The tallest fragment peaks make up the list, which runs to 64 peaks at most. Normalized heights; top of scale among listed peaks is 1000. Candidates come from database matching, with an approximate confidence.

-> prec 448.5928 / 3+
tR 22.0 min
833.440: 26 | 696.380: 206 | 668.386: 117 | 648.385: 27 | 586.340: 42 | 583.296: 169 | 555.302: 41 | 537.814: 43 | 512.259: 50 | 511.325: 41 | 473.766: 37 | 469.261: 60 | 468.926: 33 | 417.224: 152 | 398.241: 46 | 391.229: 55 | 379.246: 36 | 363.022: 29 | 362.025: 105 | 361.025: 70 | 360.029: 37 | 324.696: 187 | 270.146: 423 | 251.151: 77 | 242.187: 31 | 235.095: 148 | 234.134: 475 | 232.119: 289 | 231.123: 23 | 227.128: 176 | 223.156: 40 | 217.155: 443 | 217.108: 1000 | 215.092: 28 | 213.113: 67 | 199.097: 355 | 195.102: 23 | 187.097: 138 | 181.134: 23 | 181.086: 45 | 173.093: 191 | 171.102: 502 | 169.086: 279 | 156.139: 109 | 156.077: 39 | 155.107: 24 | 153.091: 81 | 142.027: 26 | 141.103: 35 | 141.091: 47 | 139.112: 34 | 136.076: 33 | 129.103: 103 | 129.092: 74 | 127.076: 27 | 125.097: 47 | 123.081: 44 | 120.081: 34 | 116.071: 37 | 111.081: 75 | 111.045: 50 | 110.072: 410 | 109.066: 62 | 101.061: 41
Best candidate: RPNSGAIHLKPPG
Estimated probability: 0.99
PTMs: none
Calculated monoisotopic mass: 1342.7470 Da
Cleavages seen: 7 of 12
From protein: PHD finger protein 24 (Phf24, Q80TL4)
Location: 388-400
Taxon: Mus musculus
Stretches of unproven order: R1-G5, P12-G13
Peak identities: 173.093 -> y2, 270.146 -> y3, 398.241 -> y4, 511.325 -> y5, 648.385 -> y6, 324.696 -> y6^2, 512.259 -> b5, 583.296 -> b6, 696.380 -> b7, 833.440 -> b8, 417.224 -> b8^2, 473.766 -> b9^2, 537.814 -> b10^2, 586.340 -> b11^2, 555.302 -> a6, 668.386 -> a7, 379.246 -> internal-HLK, 110.072 -> imm H

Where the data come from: Source species: Mus musculus. Heat-stabilized tissue extracted with 0.5% acetic acid or 6 M urea, 10 kDa MWCO filtration, C8 StageTips, no reduction/alkylation; nano-LC C18 160 min gradient on Q Exactive/QE HF, top6 HCD DDA. Experimental condition: material: brain; strain: C57BL/KS; genotype: Lepr db/+; health: lean control; time: age 15 weeks. Measurement was carried out with no protease digestion. The data were collected using HCD fragmentation.